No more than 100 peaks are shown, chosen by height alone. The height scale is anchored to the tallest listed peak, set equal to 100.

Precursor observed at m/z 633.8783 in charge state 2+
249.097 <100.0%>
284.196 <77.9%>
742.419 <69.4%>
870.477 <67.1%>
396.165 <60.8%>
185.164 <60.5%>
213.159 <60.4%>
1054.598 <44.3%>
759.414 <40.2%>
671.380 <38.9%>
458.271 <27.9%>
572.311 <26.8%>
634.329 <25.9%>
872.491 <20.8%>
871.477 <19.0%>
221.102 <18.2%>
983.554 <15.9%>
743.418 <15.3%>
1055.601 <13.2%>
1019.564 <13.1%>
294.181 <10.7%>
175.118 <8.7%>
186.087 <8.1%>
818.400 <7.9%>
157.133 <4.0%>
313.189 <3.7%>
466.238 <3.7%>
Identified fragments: 175.118 -> y1; 185.164 -> a2; 213.159 -> b2; 284.196 -> b3; 313.189 -> int. ALQ; 458.271 -> y4; 572.311 -> y5; 671.380 -> y6; 742.419 -> y7; 743.418 -> y7 isotope; 870.477 -> y8; 871.477 -> y8 isotope; 983.554 -> y9; 1054.598 -> y10; 1055.601 -> y10 isotope
Peptide: LVALQAVNPSVR 99%
Mods: none; Molecular formula: C56H99N17O16; Precursor error: -2.8 ppm; Organism: Pseudomonas putida; Order not fixed by the main ion series: L1-V2, P9-V11

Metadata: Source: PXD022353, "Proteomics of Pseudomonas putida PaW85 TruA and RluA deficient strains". Sample species: Pseudomonas putida KT2440. Recorded for this sample: strain: PaW85 (KT2440 isogenic); material: whole cells; genotype: rluA deletion; medium: M9 glucose + casamino acids; time: mid-log phase. The digesting enzyme was trypsin. MS/MS acquired on LTQ Orbitrap XL.